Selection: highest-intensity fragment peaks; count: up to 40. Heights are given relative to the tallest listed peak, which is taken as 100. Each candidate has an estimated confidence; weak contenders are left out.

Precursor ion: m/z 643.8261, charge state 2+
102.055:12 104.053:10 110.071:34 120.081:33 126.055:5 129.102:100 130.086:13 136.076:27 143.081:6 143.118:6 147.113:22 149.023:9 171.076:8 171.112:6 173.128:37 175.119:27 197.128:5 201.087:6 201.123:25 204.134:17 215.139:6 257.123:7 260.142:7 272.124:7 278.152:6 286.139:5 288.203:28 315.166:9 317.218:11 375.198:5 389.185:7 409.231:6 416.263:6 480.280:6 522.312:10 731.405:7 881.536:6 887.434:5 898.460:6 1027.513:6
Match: MKEFAEAYLGK, 99%
Modifications: none | Chemical formula: C59H91N13O17S | Theoretical neutral mass: 1285.6377 Da | Cleavages seen: 6 of 10 | Neutral mass: 1285.638 Da
Matched peaks: 102.055 (E immonium), 104.053 (M immonium), 120.081 (F immonium), 129.102 (y1-18), 130.086 (y1-17), 136.076 (Y immonium), 147.113 (y1), 204.134 (y2), 260.142 (b2), 272.124 (int(AEA)), 317.218 (y3), 389.185 (b3), 480.280 (y4), 898.460 (y8), 1027.513 (y9)

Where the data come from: Organism of origin: Schistosoma mansoni. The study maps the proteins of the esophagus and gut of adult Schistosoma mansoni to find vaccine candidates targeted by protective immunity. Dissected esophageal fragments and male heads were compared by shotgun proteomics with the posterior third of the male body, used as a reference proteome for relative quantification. Conditions of this sample: material: male head; time: adult, 45 days after mouse infection; sex: male. The proteins underwent trypsin digestion.